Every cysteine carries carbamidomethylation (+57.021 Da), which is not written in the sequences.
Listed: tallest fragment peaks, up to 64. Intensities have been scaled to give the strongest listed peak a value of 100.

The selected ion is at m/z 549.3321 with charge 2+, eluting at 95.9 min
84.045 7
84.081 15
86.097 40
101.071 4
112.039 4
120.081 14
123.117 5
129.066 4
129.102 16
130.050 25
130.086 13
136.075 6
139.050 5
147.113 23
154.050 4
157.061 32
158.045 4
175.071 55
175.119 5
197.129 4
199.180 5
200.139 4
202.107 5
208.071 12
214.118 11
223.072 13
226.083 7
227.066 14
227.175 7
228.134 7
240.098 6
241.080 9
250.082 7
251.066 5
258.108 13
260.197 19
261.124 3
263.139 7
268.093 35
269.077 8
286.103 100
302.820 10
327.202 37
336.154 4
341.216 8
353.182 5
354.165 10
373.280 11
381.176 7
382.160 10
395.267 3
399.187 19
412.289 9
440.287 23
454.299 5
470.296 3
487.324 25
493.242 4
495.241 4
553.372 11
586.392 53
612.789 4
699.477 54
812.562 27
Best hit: [Acetyl]-DQLIVNLLK
Estimated probability: 55%
Neutral mass: 1096.650 Da
Peak labels: immonium Q-NH3 = 84.045; immonium K-NH3 = 84.081; immonium L/I = 86.097; immonium Q = 101.071; y1-H2O = 129.102; a1 = 130.050; y1-NH3 = 130.086; y1 = 147.113; b1 = 158.045; LI-CO internal = 199.180; NL-CO internal = 200.139; VN internal = 214.118; LI internal = 227.175; NL internal = 228.134; a2 = 258.108; y2 = 260.197; b2-H2O = 268.093; b2-NH3 = 269.077; b2 = 286.103; IVN internal = 327.202; NLL internal = 341.216; y3 = 373.280; b3-H2O = 381.176; b3-NH3 = 382.160; b3 = 399.187; LIVN internal = 440.287; QLIV internal = 454.299; y4-NH3 = 470.296; y4 = 487.324; b4-NH3 = 495.241; y5 = 586.392; y6 = 699.477; y7 = 812.562

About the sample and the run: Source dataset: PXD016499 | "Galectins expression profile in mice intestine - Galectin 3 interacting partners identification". Sample organism: Mus musculus. Recorded for this sample: strain: C57BL/6; material: jejunum enterocytes. The proteins underwent trypsin digestion. Fragmentation used: HCD.